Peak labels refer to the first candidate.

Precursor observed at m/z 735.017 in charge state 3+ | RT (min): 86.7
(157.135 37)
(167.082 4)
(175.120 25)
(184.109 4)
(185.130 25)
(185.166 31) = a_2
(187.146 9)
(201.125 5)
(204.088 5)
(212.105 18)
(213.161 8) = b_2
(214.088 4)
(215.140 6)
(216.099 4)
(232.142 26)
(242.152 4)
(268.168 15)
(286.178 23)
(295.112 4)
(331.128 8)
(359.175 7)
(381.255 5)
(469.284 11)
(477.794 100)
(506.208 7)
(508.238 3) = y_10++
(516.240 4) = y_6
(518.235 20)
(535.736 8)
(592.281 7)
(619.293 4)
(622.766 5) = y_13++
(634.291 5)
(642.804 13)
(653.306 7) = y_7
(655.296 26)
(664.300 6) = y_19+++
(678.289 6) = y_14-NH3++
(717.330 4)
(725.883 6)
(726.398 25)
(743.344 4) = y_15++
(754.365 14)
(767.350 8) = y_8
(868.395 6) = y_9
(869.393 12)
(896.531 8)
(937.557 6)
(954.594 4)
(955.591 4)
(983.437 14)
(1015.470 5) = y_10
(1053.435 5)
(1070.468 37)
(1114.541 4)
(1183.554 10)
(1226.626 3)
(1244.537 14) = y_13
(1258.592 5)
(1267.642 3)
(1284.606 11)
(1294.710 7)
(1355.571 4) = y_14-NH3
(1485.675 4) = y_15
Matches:
1. VIPNFM(ox)LQGGDFTNHN(-nh3)GTGGK	35%

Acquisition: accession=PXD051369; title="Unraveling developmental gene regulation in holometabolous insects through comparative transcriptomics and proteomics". Sample from Bombyx mori. Experimental condition: material: whole animal; time: egg, freshly laid (white); stage: egg. For digestion, trypsin was used. Recorded with HCD fragmentation (instrument: Orbitrap Exploris 480).